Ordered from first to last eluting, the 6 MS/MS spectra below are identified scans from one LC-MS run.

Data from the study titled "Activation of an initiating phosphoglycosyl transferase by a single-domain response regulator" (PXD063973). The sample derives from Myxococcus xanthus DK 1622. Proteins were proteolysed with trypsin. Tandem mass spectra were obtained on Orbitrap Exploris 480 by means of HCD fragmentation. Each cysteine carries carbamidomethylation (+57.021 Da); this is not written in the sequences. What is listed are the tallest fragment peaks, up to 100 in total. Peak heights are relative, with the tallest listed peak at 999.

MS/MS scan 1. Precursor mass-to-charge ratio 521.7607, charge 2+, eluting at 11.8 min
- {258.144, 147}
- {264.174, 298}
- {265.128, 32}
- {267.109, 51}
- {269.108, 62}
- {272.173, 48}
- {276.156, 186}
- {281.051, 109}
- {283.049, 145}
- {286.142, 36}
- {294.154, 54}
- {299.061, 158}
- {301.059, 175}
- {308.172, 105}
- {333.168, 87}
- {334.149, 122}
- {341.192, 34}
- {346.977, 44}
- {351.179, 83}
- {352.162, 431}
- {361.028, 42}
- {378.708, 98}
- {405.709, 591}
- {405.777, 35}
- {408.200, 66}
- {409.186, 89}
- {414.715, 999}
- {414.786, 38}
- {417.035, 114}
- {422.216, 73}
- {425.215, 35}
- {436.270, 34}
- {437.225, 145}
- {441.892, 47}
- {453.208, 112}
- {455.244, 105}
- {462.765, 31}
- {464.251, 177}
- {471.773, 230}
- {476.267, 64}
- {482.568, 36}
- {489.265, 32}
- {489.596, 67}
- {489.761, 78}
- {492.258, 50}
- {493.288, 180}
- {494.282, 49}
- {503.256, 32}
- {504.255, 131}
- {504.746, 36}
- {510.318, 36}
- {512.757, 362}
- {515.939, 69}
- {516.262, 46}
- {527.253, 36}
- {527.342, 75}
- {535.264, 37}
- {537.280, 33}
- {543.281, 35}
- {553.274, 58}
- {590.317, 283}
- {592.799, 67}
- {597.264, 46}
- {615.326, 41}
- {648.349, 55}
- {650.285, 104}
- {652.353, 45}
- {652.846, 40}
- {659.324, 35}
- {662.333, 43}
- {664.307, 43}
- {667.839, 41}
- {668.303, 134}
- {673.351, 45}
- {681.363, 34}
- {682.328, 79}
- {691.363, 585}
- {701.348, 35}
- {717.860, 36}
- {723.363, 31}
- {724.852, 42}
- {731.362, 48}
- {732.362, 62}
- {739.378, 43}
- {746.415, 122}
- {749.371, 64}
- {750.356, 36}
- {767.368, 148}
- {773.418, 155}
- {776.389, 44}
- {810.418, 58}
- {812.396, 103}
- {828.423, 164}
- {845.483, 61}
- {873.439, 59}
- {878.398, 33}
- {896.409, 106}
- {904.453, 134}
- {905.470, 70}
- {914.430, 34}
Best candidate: DVHTGSAVEK, 0.99
Modified residues: none; Chemical formula: C43H71N13O17; Theoretical neutral mass: 1041.5091 Da; Error: -2.1 ppm; Matched intensity: 49%; Protein: Dihydrolipoyl dehydrogenase (lpdA, Q1D4M9)
Peaks accounted for: y2-H2O (258.144); y2 (276.156); b3-H2O (334.149); b3 (352.162); y8-H2O²⁺ (405.709); y8²⁺ (414.715); a4 (425.215); b4 (453.208); y9-H2O²⁺ (455.244); y9²⁺ (464.251); prec-H2O²⁺ (512.757); y5-NH3 (516.262); y6 (590.317); b6 (597.264); b7-H2O (650.285); b7 (668.303); y7-H2O (673.351); y7 (691.363); a8 (739.378); b8 (767.368); y8-H2O (810.418); y8 (828.423); b9-H2O (878.398); b9 (896.409)

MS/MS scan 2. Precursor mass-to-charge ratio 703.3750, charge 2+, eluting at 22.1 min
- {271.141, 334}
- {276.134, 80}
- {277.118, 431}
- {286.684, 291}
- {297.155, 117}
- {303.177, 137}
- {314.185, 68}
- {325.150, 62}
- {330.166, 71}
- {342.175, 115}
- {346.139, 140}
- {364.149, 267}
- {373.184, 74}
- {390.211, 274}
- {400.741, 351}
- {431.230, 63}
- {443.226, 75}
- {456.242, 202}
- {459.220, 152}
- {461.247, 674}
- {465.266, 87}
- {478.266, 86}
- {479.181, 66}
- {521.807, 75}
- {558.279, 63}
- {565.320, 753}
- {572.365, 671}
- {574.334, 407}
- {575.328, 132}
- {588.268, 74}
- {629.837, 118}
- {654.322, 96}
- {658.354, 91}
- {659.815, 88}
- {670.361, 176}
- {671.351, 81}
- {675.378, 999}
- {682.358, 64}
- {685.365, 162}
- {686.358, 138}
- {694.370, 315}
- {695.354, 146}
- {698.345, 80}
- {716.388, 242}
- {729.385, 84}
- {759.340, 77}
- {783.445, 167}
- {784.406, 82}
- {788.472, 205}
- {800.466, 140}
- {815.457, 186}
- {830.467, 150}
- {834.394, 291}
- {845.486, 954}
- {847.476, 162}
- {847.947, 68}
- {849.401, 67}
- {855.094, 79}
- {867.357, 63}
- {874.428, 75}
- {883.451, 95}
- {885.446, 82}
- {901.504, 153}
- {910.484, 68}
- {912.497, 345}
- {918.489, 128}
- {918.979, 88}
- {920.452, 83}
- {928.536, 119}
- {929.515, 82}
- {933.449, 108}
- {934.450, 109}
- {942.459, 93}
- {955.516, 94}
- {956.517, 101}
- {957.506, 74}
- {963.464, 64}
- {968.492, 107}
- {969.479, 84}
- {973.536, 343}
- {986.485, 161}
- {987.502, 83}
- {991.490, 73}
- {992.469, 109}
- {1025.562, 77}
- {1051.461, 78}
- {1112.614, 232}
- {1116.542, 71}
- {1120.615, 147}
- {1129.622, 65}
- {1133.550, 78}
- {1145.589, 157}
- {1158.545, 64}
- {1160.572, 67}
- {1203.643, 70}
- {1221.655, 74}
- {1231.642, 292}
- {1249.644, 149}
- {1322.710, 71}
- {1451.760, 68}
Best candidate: FESIELDQIRR, 0.99
Modified residues: none; Chemical formula: C61H100N18O20; Theoretical neutral mass: 1404.7361 Da; Error: -0.5 ppm; Matched intensity: 33%; Protein: 4-hydroxyphenylpyruvate dioxygenase (hppD, Q1D8M0)
Peaks accounted for: b2 (277.118); internal-ESI (330.166); b3-H2O (346.139); b3 (364.149); y6²⁺ (400.741); b4-H2O (459.220); y7²⁺ (465.266); y8²⁺ (521.807); y9²⁺ (565.320); y4 (572.365); b5-H2O (588.268); y10²⁺ (629.837); y5-NH3 (670.361); prec-H2O²⁺ (694.370); y6-NH3 (783.445); y6 (800.466); b7 (834.394); y7-NH3 (912.497); y7 (929.515); y8-NH3 (1025.562); y9-NH3 (1112.614); y9 (1129.622); a10 (1203.643); b10 (1231.642)

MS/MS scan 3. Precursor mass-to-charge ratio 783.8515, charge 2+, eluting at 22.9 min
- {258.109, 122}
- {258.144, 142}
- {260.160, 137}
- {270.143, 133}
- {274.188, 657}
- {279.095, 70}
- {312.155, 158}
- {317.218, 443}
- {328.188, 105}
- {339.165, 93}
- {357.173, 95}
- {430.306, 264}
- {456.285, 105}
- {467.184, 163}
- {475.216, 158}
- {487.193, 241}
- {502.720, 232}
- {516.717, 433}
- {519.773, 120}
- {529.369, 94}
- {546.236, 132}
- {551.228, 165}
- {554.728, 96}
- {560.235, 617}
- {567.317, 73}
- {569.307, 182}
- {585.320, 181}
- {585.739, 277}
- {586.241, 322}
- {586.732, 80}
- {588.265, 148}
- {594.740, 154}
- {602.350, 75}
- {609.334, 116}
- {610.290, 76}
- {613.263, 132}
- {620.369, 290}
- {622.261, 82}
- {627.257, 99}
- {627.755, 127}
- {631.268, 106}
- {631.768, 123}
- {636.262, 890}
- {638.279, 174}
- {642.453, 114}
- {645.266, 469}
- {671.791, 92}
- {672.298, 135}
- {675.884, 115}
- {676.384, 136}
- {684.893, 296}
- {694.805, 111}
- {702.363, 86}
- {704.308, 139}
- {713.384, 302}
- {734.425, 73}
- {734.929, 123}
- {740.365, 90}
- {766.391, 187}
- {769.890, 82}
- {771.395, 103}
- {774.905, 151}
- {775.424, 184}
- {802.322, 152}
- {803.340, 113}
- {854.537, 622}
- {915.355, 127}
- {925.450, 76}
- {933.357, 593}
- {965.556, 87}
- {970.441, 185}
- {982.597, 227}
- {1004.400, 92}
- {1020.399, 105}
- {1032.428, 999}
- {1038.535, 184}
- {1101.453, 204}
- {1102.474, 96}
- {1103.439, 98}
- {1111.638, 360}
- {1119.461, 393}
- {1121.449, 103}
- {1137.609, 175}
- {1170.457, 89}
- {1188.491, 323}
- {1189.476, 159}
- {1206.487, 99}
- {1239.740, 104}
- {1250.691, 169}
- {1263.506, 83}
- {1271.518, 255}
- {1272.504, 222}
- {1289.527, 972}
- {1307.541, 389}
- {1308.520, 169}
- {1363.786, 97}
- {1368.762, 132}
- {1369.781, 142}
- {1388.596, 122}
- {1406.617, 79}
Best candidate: YDAHPMSMVSSTVAA, 0.99
Modified residues: none; Chemical formula: C66H103N17O23S2; Theoretical neutral mass: 1565.6854 Da; Error: +1.9 ppm; Matched intensity: 35%; Protein: Citrate synthase (gltA, Q1D6L0)
Peaks accounted for: y3 (260.160); b2 (279.095); b8²⁺ (467.184); b4 (487.193); b9²⁺ (516.717); b10-H2O²⁺ (551.228); b10²⁺ (560.235); b11-H2O²⁺ (594.740); b12-H2O²⁺ (645.266); b13-H2O²⁺ (694.805); b7 (802.322); b8-H2O (915.355); b8 (933.357); b9 (1032.428); b10-H2O (1101.453); b10 (1119.461); b11-H2O (1188.491); b11 (1206.487); b12-H2O (1289.527); b12 (1307.541); b13-H2O (1388.596); b13 (1406.617)

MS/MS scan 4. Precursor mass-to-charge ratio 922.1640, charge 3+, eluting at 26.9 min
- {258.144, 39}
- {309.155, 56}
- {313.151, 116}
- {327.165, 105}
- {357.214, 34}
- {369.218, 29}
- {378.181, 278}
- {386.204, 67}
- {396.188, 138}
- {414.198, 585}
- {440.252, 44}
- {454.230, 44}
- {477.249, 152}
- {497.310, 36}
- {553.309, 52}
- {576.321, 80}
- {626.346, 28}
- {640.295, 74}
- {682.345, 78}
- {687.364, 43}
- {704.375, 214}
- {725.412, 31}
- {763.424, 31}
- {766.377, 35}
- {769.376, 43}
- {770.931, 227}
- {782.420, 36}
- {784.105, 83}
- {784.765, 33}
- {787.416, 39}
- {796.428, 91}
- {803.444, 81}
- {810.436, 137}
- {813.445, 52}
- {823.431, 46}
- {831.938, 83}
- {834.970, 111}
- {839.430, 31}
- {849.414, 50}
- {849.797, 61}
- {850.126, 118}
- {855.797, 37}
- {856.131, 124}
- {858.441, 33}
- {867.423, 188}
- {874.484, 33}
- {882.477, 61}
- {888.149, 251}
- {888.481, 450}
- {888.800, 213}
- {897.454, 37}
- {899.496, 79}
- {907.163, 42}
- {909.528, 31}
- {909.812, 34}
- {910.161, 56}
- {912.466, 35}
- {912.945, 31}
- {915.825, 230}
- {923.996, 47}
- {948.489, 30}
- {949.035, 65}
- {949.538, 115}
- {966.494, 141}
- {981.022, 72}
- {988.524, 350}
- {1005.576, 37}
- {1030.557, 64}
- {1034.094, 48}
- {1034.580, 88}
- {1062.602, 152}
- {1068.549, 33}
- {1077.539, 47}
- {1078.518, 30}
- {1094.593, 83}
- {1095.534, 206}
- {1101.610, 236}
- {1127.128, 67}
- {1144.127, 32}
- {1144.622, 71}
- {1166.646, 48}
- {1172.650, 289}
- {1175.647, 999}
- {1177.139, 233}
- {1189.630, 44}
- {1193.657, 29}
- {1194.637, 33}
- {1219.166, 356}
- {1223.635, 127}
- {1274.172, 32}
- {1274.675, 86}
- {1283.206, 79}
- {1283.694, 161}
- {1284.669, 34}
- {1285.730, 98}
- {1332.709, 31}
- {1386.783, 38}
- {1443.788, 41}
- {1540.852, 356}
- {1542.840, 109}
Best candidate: TPQSPEGGIVEKPGTIALANVQVVCAK picked at isotope +1, 0.90 or PTQSPEGGIVEKPGTIALANVQVVCAK picked at isotope +1, 0.10
The peaks leave doubt about the order of one residue pair.
Modified residues: only the fixed ones; Chemical formula: C120H203N33O39S; Theoretical neutral mass: 2762.4637 Da; Matched intensity: 79%; Protein: Large ribosomal subunit protein uL24 (rplX, Q1D764)
Peaks accounted for (top candidate): internal-EK (258.144); b3-H2O (309.155); internal-PQS (313.151); b3 (327.165); internal-VEK (357.214); y3 (378.181); a4 (386.204); b4-H2O (396.188); b4 (414.198); internal-PGTIA (440.252); internal-PEGGI (454.230); y4 (477.249); y5 (576.321); b6 (640.295); y6 (704.375); y15²⁺ (770.931); b16-H2O²⁺ (787.416); b16²⁺ (796.428); y7 (803.444); b17-NH3²⁺ (823.431); b17²⁺ (831.938); y16²⁺ (834.970); a9 (839.430); b9-H2O (849.414); y25³⁺ (855.797); y25³⁺ isotope (856.131); b9 (867.423); y26³⁺ (888.149); b18²⁺ (888.481); y17²⁺ (899.496); prec-H2O³⁺ (915.825); b19²⁺ (923.996); b10-H2O (948.489); y18²⁺ (949.035); y18²⁺ isotope (949.538); b10 (966.494); b20²⁺ (981.022); y9 (988.524); y19²⁺ (1005.576); b21²⁺ (1030.557); y20²⁺ (1034.094); y21²⁺ (1062.602); b11-H2O (1077.539); b11-NH3 (1078.518); b22²⁺ (1094.593); b11 (1095.534); y10 (1101.610); y22²⁺ (1127.128); b23²⁺ (1144.127); b23²⁺ isotope (1144.622); y23-H2O²⁺ (1166.646); y11 (1172.650); y23²⁺ (1175.647); b24²⁺ (1193.657); y24²⁺ (1219.166); b12 (1223.635); y25-H2O²⁺ (1274.172); y25-NH3²⁺ (1274.675); y25²⁺ (1283.206); y12 (1285.730); y13 (1386.783); y14 (1443.788); y15 (1540.852)

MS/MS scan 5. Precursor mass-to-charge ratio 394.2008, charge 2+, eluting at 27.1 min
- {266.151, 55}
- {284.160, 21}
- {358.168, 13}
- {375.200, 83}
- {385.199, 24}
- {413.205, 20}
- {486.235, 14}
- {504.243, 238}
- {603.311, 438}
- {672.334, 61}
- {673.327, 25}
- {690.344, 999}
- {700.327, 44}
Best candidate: PSVEEAR, 0.99
Modified residues: none; Chemical formula: C32H54N10O13; Theoretical neutral mass: 786.3872 Da; Error: -0.2 ppm; Matched intensity: 96%; Protein: Propionyl-CoA carboxylase, alpha subunit (pccA, Q1DDA2)
Peaks accounted for: b3-H2O (266.151); b3 (284.160); y3 (375.200); prec-H2O²⁺ (385.199); b4 (413.205); y4-H2O (486.235); y4 (504.243); y5 (603.311); y6-H2O (672.334); y6 (690.344)

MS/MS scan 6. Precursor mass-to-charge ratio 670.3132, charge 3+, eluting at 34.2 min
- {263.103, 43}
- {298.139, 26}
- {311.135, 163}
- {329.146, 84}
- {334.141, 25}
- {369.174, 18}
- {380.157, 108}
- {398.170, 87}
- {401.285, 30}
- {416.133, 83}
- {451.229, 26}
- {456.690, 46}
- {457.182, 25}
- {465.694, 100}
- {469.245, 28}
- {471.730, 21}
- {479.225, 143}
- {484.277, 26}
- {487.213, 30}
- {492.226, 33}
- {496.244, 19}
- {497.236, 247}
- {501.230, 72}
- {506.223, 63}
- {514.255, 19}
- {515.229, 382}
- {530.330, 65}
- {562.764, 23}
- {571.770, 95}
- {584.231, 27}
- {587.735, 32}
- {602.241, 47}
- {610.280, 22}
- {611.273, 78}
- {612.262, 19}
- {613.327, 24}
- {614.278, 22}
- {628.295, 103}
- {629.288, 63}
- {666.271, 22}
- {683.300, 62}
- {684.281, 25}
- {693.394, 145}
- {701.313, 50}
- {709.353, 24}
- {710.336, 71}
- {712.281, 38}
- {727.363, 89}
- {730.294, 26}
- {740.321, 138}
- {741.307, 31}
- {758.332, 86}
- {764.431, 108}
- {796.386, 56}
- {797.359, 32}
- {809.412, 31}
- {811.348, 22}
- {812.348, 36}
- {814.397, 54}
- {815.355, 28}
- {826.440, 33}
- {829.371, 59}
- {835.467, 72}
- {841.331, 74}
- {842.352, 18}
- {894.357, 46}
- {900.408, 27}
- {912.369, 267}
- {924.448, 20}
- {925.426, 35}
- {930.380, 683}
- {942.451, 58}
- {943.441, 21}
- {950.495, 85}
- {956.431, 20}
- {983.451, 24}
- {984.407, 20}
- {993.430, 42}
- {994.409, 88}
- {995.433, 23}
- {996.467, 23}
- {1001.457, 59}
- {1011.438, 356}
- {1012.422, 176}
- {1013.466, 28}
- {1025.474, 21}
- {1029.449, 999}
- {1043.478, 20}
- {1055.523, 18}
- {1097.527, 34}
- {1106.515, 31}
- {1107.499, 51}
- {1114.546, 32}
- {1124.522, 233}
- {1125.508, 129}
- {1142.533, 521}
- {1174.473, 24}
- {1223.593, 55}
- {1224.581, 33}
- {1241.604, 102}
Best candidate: SDSHGDLEAFDAAYELLR, 0.90
Modified residues: none; Chemical formula: C87H129N23O32; Theoretical neutral mass: 2007.9174 Da; Error: +0.2 ppm; Matched intensity: 12%; Protein: Calcineurin-like phosphoesterase domain-containing protein (MXAN_4186, Q1D4R2)
Peaks accounted for: y3 (401.285); b9²⁺ (456.690); y4 (530.330); b11²⁺ (587.735); y5 (693.394); y6 (764.431); y7 (835.467); b8 (841.331); b9-H2O (894.357); b9 (912.369); y8 (950.495); b11 (1174.473)